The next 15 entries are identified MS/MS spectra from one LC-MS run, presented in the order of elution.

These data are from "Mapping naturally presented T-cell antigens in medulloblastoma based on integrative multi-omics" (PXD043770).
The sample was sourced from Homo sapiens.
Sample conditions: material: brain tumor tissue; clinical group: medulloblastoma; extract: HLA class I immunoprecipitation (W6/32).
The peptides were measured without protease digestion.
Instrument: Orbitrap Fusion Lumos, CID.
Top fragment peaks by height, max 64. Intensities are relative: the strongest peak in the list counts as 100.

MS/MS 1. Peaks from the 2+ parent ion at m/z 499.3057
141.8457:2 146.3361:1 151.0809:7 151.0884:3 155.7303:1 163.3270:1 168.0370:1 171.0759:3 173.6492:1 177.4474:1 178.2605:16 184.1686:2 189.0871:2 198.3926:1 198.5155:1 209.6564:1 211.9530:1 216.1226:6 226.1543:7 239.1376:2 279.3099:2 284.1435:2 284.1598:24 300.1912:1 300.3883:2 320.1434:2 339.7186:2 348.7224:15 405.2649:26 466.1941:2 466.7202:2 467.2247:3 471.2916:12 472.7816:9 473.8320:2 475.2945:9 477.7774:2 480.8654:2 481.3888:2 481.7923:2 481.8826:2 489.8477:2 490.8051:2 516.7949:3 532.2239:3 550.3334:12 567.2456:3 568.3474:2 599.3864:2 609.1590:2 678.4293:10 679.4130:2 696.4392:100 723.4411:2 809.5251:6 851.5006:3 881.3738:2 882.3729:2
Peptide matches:
1. STLPKPVQK (0.99)
Molecular formula: C45H80N12O13
Precursor error: +0.1 ppm
Intensity explained: 62%
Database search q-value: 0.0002
Source protein: Double-stranded RNA-binding protein Staufen homolog 2 (STAU2, Q9NUL3)
Location: 73-81
Order taken from the database: S1-T2, P6-V7
Marked peaks:
171.08 b2-H2O
189.09 b2
226.15 internal PK
284.16 b3-H2O
348.72 y6(2+)
405.26 y7(2+)
471.29 y4
550.33 internal PKPVQ
599.39 y5
679.41 y6-NH3
696.44 y6
723.44 b7
809.53 y7
851.50 b8

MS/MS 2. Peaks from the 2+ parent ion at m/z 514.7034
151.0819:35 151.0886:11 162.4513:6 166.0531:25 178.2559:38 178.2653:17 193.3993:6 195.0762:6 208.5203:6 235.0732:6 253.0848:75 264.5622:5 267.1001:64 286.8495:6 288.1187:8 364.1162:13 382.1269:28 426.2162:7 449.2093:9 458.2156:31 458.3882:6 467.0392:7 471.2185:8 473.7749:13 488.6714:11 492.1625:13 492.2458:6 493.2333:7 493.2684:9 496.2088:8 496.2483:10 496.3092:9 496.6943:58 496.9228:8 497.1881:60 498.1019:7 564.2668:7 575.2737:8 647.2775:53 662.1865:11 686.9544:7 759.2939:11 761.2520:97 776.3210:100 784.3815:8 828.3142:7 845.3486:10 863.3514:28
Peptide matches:
1. NPSSNFESM[Oxidation] (0.90)
Molecular formula: C41H61N11O18S
Precursor error: +0.6 ppm
Intensity explained: 36%
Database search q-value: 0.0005
Source protein: Transcription factor SOX-4 (SOX4, Q06945)
Location: 409-417
Order taken from the database: N1-F6
Marked peaks:
166.05 y1
195.08 b2-NH3
235.07 y2-H2O
253.08 y2
364.12 y3-H2O
382.13 y3
647.28 b6
759.29 b7-NH3
776.32 b7
845.35 b8-H2O
863.35 b8

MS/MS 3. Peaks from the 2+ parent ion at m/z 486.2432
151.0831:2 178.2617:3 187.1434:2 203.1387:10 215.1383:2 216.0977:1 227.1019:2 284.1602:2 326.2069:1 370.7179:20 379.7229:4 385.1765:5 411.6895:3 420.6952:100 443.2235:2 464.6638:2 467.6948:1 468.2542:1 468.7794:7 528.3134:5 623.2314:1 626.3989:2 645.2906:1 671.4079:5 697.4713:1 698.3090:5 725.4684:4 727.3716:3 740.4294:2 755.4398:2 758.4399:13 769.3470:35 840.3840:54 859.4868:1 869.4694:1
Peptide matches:
1. RPEEDAAAL (0.90)
Molecular formula: C40H66N12O16
Precursor error: -0.1 ppm
Intensity explained: 70%
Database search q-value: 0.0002
Source protein: Caveolae-associated protein 1 (CAVIN1, Q6NZI2)
Location: 191-199
Order taken from the database: R1-A6
Marked peaks:
203.14 y2
227.10 internal PE
385.18 b7(2+)
411.69 b8-H2O(2+)
420.70 b8(2+)
698.31 b6
769.35 b7
840.38 b8

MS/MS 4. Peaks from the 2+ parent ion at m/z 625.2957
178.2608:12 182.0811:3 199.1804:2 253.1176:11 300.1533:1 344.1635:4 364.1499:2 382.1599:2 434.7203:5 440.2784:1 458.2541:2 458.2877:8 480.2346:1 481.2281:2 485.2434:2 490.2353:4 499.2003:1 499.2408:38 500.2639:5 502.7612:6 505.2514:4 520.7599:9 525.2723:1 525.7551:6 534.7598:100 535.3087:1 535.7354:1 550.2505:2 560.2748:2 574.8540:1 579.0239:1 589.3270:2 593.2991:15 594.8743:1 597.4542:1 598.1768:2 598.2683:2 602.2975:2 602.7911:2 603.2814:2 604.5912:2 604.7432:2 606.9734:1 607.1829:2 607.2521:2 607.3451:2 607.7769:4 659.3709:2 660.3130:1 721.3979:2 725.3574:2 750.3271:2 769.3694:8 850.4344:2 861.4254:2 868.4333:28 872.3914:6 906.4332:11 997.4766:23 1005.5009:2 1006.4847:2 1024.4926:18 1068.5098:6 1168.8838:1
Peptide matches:
1. M[Oxidation]PVRGPDVEAY (0.99)
Molecular formula: C54H84N14O18S
Precursor error: -3.2 ppm
Intensity explained: 69%
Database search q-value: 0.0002
Source protein: Transmembrane protein 9B (TMEM9B, Q9NQ34)
Location: 75-85
Order taken from the database: M1-P2, G5-D7
Marked peaks:
182.08 y1
253.12 y2
300.15 internal VEA
344.16 b3
364.15 y3-H2O
382.16 y3
434.72 b8(2+)
481.23 y4
490.24 b9-H2O(2+)
499.24 b9(2+)
500.26 b4
525.76 b10-H2O(2+)
534.76 b10(2+)
593.30 prec-CH4SO(2+)
750.33 y7
769.37 b7
868.43 b8
906.43 y8
997.48 b9
1005.50 y9
1068.51 b10

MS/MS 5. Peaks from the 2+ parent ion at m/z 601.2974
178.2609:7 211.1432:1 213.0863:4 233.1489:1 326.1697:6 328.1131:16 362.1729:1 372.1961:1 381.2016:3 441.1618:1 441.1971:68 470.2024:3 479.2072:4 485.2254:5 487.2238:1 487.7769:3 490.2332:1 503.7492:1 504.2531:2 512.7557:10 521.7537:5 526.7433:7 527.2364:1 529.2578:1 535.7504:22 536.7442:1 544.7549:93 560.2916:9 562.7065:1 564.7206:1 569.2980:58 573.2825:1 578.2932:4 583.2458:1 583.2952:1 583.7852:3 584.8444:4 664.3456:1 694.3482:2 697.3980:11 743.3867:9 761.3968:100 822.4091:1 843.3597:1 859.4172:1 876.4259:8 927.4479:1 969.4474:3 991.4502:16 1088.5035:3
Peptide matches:
1. LPDDPRQM[Oxidation]TL (0.99)
Molecular formula: C50H84N14O18S
Precursor error: -0.5 ppm
Intensity explained: 89%
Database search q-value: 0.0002
Source protein: Protein Churchill (CHURC1, Q8WUH1)
Location: 101-110
Order taken from the database: none
Marked peaks:
211.14 b2
213.09 internal PD
233.15 y2
326.17 b3
328.11 internal PDD
362.17 y3-H2O
372.20 y6-H2O(2+)
381.20 y6(2+)
441.20 b4
485.23 b8(2+)
487.22 y8-H2O(2+)
490.23 y4-H2O
512.76 y9-CH4SO(2+)
526.74 b9-H2O(2+)
527.24 b9-NH3(2+)
529.26 internal PRQM[Oxidation]
535.75 b9(2+)
544.75 y9(2+)
569.30 prec-CH4SO(2+)
664.35 y5
694.35 b6
697.40 y6-CH4SO
743.39 y6-H2O
761.40 y6
822.41 b7
876.43 y7
927.45 y8-CH4SO
969.45 b8
991.45 y8
1088.50 y9

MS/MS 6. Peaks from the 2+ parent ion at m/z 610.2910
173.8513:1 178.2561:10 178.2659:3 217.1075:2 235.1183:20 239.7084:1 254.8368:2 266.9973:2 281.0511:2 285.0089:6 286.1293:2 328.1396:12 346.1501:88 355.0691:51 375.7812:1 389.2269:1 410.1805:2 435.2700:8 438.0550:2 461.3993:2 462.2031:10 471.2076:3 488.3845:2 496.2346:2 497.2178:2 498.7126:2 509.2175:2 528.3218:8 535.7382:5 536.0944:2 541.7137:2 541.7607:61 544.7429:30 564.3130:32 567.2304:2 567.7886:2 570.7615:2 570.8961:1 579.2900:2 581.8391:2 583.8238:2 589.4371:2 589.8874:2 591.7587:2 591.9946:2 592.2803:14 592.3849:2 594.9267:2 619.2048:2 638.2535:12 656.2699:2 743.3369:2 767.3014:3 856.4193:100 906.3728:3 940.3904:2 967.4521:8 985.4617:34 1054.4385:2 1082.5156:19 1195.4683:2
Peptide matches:
1. HPEYEERFL (0.99)
Molecular formula: C56H78N14O17
Precursor error: +0.4 ppm
Intensity explained: 72%
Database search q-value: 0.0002
Source protein: Olfactomedin-like protein 2B (OLFML2B, Q68BL8)
Location: 239-247
Order taken from the database: Y4-E5
Marked peaks:
217.11 b2-H2O
235.12 b2
346.15 b3-H2O
435.27 y3
462.20 b7-H2O(2+)
471.21 b7(2+)
509.22 b4-H2O
535.74 b8-H2O(2+)
541.76 y8(2+)
544.74 b8(2+)
564.31 y4
638.25 b5-H2O
656.27 b5
767.30 b6-H2O
856.42 y6
967.45 y7-H2O
985.46 y7
1082.52 y8

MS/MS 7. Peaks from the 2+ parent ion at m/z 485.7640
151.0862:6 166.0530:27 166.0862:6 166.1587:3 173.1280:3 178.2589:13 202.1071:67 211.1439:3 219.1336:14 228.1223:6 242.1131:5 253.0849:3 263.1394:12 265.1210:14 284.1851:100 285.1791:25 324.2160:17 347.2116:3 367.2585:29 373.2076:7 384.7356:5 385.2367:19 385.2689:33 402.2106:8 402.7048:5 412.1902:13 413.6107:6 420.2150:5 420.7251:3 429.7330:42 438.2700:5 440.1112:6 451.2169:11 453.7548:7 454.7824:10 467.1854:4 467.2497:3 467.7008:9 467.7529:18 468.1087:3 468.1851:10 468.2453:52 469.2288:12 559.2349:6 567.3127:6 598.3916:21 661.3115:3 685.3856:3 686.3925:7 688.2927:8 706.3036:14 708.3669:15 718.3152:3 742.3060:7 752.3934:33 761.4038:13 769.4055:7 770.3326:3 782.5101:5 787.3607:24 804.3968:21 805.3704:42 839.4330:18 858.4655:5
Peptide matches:
1. VPIQEGQSL (0.90)
Molecular formula: C42H71N11O15
Precursor error: +0.3 ppm
Intensity explained: 7%
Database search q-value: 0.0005
Source protein: Sialic acid-binding Ig-like lectin 14 (SIGLEC14, Q08ET2)
Location: 262-270
Order taken from the database: V1-I3, G6-Q7, S8-L9
Marked peaks:
219.13 y2
438.27 b4
567.31 b5
661.31 y6
752.39 b7

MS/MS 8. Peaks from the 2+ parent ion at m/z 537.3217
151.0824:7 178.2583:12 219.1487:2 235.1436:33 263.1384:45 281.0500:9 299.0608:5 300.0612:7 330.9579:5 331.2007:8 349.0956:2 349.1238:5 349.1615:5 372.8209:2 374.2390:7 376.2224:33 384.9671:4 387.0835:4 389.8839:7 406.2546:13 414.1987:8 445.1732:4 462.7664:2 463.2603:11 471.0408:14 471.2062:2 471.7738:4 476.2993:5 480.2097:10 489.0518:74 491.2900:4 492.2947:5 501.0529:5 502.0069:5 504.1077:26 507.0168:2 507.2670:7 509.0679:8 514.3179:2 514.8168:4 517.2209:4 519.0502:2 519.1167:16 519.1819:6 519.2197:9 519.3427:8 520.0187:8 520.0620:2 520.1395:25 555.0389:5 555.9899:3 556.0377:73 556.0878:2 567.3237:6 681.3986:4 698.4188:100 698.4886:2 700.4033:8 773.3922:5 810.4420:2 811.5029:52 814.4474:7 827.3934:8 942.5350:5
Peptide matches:
1. VYLPNINKI (0.99)
Molecular formula: C51H84N12O13
Precursor error: +0.7 ppm
Intensity explained: 42%
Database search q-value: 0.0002
Source protein: Rho-related BTB domain-containing protein 1 (RHOBTB1, O94844)
Location: 526-534
Order taken from the database: V1-Y2, P4-I6
Marked peaks:
235.14 a2
263.14 b2
374.24 y3
376.22 b3
406.25 y7(2+)
462.77 b8-H2O(2+)
463.26 b8-NH3(2+)
471.77 b8(2+)
567.32 internal PNINK
681.40 y6-NH3
698.42 y6
700.40 b6
811.50 y7
814.45 b7
942.54 b8

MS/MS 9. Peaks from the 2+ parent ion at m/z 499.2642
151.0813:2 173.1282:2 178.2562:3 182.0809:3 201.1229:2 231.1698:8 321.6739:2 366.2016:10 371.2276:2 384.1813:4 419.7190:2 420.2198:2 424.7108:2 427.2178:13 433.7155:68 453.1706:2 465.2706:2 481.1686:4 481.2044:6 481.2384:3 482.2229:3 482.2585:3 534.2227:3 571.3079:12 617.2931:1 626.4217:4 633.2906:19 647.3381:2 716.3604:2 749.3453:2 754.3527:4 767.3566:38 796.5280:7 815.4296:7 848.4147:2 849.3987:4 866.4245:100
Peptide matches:
1. TPDLPDQVL (0.90)
Molecular formula: C44H72N10O16
Precursor error: +1.1 ppm
Intensity explained: 51%
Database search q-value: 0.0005
Source protein: Rap guanine nucleotide exchange factor 2 (RAPGEF2, Q9Y4G8)
Location: 602-610
Order taken from the database: T1-L4, P5-Q7
Marked peaks:
231.17 y2
427.22 b4
571.31 y5
749.35 b7-H2O
767.36 b7
848.41 b8-H2O
849.40 b8-NH3
866.42 b8

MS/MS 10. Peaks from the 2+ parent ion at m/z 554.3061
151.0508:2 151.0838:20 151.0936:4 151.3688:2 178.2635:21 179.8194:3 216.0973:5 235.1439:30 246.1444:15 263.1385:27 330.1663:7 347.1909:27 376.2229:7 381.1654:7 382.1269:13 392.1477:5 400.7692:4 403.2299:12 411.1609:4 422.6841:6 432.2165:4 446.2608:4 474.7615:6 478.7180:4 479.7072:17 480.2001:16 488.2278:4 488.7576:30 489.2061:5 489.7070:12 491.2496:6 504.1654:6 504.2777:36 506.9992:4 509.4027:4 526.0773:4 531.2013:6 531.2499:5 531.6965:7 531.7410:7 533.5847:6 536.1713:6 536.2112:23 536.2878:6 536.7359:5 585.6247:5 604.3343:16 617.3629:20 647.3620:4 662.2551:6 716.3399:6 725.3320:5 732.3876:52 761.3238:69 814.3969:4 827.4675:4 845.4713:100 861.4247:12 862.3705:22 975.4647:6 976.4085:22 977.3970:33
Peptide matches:
1. VYLDITDRL (0.99)
Molecular formula: C50H82N12O16
Precursor error: +0.4 ppm
Intensity explained: 41%
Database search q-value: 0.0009
Source protein: Dual specificity protein phosphatase CDC14B (CDC14B, O60729)
Location: 48-56
Order taken from the database: V1-Y2, D7-R8
Marked peaks:
235.14 a2
263.14 b2
330.17 internal DIT
376.22 b3
403.23 y3
488.76 b8(2+)
491.25 b4
504.28 y4
604.33 b5
617.36 y5
732.39 y6
827.47 y7-H2O
845.47 y7
Likely also present: HFDDFVTNL (2+), giving y2 246.14, y3 347.19, y4 446.26, b5 662.26, b6 761.32, b7 862.37, b8 976.41

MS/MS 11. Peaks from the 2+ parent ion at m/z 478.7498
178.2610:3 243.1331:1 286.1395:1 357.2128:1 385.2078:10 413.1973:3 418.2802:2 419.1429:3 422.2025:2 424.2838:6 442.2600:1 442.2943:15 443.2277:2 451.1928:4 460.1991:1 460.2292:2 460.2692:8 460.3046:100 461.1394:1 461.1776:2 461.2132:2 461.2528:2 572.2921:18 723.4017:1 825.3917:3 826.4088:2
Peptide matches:
1. GVEVPDVEL (0.90)
Molecular formula: C42H69N9O16
Precursor error: -1.2 ppm
Intensity explained: 18%
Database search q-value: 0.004
Source protein: Neuroblast differentiation-associated protein AHNAK (AHNAK, Q09666)
Order taken from the database: G1-E3, P5-E8
Marked peaks:
243.13 y2-H2O
286.14 b3
357.21 a4
385.21 b4
572.29 y5
825.39 b8

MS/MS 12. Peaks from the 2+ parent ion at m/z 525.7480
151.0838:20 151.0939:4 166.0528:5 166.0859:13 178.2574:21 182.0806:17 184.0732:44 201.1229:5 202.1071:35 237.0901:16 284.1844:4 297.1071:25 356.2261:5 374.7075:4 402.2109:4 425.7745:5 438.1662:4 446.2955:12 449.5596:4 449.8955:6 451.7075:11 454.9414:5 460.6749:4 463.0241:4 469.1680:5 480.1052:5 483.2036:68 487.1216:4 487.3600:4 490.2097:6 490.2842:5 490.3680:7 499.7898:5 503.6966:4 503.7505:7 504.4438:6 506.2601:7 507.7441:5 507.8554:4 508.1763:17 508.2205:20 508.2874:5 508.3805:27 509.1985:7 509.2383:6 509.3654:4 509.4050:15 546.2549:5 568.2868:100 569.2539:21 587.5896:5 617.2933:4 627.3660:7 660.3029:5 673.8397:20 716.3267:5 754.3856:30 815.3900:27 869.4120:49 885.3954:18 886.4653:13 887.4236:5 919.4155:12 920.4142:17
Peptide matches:
1. WPNGISVDY (0.85)
Molecular formula: C49H67N11O15
Precursor error: -0.3 ppm
Intensity explained: 33%
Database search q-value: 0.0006
Source protein: Prolow-density lipoprotein receptor-related protein 1 (LRP1, Q07954)
Location: 2053-2061
Order taken from the database: W1-I5, S6-V7
Marked peaks:
182.08 y1
297.11 y2
483.20 y4
568.29 b5
754.39 b7
869.41 b8

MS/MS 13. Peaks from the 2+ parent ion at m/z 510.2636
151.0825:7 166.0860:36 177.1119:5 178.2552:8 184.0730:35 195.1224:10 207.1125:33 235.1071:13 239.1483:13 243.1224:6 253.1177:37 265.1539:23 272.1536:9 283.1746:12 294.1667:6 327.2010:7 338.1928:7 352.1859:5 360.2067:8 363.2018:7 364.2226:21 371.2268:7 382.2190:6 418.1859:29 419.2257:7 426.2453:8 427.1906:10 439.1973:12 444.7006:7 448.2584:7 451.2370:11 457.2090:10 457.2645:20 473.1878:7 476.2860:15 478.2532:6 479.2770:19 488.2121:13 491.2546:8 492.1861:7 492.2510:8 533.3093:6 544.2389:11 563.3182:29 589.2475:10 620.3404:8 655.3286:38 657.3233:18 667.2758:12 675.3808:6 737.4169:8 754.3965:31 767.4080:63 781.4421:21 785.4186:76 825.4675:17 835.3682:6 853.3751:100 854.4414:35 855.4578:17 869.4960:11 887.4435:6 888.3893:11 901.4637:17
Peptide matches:
1. SFKLSGFSF (0.99)
Molecular formula: C50H70N10O13
Precursor error: +0.3 ppm
Intensity explained: 37%
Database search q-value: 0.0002
Source protein: Myristoylated alanine-rich C-kinase substrate (MARCKS, P29966)
Location: 163-171
Order taken from the database: S1-F2
Marked peaks:
166.09 y1
207.11 a2
235.11 b2
253.12 y2
363.20 b3
439.20 y4-H2O
457.21 y4
476.29 b4
544.24 y5
563.32 b5
620.34 b6
657.32 y6
767.41 b7
785.42 y7
854.44 b8

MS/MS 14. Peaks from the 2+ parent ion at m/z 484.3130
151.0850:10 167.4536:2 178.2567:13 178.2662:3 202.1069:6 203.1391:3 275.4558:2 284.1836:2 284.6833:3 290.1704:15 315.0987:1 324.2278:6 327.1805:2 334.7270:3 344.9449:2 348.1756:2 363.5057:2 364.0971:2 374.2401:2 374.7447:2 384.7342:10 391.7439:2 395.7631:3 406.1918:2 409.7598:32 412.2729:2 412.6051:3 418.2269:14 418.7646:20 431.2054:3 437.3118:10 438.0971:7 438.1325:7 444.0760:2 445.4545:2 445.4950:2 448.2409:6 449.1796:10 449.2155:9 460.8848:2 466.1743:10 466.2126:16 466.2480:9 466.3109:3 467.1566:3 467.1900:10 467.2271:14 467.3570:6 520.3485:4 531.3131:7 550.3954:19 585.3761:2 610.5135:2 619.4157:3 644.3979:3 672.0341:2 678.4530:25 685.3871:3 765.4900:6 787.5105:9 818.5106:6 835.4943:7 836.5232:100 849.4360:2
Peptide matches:
1. IPIILQSAL (0.99)
Molecular formula: C46H82N10O12
Precursor error: +0.1 ppm
Intensity explained: 43%
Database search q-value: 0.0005
Order taken from the database: I1-I3
Marked peaks:
203.14 y2
290.17 y3
324.23 b3
418.23 y4
437.31 b4
531.31 y5
550.40 b5
644.40 y6
678.45 b6
765.49 b7
818.51 b8-H2O
836.52 b8
Likely also present: IPVPIVSEL (2+), giving y3 348.18, b5 520.35, b6 619.42, b8 835.49

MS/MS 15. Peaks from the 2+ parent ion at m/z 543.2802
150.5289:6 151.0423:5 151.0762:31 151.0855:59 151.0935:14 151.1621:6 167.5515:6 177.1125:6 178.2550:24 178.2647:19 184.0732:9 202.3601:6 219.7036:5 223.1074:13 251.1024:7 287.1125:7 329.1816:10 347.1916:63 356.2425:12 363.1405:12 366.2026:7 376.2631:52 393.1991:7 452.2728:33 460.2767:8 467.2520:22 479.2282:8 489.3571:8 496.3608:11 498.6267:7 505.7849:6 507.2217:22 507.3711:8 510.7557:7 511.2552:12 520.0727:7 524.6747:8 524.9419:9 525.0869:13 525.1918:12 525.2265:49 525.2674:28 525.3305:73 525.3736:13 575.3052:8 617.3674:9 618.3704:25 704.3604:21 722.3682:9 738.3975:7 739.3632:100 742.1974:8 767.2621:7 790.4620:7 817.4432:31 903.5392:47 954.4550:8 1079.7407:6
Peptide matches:
1. SYIFDINTI (0.99)
Molecular formula: C51H76N10O16
Precursor error: +1.6 ppm
Intensity explained: 28%
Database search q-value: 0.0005
Source protein: GRB2-associated-binding protein 1 (GAB1, Q13480)
Location: 82-90
Order taken from the database: S1-Y2, N7-T8
Marked peaks:
223.11 a2
251.10 b2
329.18 y3-H2O
347.19 y3
460.28 y4
511.26 b4
575.31 y5
704.36 y6-H2O
722.37 y6
739.36 b6
817.44 y7-H2O
954.46 b8